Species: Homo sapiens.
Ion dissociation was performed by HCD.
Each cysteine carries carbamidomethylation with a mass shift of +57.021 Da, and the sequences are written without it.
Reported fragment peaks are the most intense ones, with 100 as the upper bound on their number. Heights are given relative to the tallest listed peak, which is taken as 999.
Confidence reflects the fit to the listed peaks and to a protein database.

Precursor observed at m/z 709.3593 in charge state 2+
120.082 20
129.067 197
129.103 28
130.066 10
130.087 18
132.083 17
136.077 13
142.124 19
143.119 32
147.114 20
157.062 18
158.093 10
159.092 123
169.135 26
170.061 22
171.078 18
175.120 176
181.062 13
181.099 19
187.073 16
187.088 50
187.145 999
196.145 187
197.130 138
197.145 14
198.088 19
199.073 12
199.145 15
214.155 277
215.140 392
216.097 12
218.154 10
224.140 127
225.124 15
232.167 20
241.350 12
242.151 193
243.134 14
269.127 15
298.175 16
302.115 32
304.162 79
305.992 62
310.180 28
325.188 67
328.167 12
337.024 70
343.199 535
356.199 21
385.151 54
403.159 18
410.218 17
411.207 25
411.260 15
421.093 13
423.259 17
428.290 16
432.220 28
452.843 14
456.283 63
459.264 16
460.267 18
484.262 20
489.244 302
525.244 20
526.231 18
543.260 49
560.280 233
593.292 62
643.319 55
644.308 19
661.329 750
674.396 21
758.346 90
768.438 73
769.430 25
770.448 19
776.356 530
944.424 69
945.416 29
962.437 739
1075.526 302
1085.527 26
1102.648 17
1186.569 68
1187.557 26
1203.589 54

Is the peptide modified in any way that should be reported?
The answer is no.

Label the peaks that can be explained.
175.120 = y1 +R, 304.162 = y2 +E, 432.220 = y3 +Q, 489.244 = y4 +G, 560.280 = y5 +A, 661.329 = y6 +T, 776.356 = y7 +D, 962.437 = y8 +W, 1075.526 = y9 +I, 1203.589 = y10 +Q, 215.140 = b2 +TL, 343.199 = b3 +Q, 456.283 = b4 +I, 158.093 = y1-NH3, 643.319 = y6-H2O, 644.308 = y6-NH3, 758.346 = y7-H2O, 944.424 = y8-H2O, 945.416 = y8-NH3, 593.292 = y10-H2O 2+, 197.130 = b2-H2O, 325.188 = b3-H2O, 187.145 = a2, 428.290 = a4, 129.067 = int(AG), 214.155 = int(LQ-CO), 242.151 = int(LQ), 302.115 = int(WD), 543.260 = int(QIWD), 159.092 = imm W

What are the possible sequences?
TLQIWDTAGQER - very strong, 99%

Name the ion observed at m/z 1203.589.
The m/z 1203.589 peak is y10, meaning the last 10 residues (QIWDTAGQER), charge 1+.

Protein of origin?
Ras-related protein Rab-9B (RAB9B, Q9NP90), residues 57 to 68.

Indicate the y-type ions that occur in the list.
y1, y2, y3, y4, y5, y6, y7, y8, y9 and y10.